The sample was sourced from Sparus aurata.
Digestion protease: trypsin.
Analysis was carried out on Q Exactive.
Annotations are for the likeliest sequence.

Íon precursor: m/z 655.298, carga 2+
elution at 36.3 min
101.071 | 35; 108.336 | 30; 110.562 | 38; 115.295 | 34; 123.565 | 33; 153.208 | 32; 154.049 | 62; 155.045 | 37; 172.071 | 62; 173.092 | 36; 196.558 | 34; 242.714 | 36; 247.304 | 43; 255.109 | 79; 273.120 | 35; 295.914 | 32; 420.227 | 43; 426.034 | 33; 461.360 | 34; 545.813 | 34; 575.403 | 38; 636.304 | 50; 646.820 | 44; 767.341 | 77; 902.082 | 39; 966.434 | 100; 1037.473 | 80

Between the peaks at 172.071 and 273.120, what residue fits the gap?
The interval measures 101.049 and matches threonine (T), residue mass 101.048.

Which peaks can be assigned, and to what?
101.071 → imm(Q)
155.045 → b2-NH3
172.071 → b2
173.092 → int TA
255.109 → b3-H2O
273.120 → b3
420.227 → y3
636.304 → y5
767.341 → y6
966.434 → y8
1037.473 → y9

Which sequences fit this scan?
GNTAAQMSEC(cam)LK
ID confidence: firm

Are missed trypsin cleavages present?
None present.

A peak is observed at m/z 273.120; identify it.
Ion: b3. m/z: 273.120. Corresponds to the first 3 residues (GNT), charge 1+.

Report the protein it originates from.
Leukocyte elastase inhibitor (LOC115569725, A0A671Z3E8), residues 62 to 73.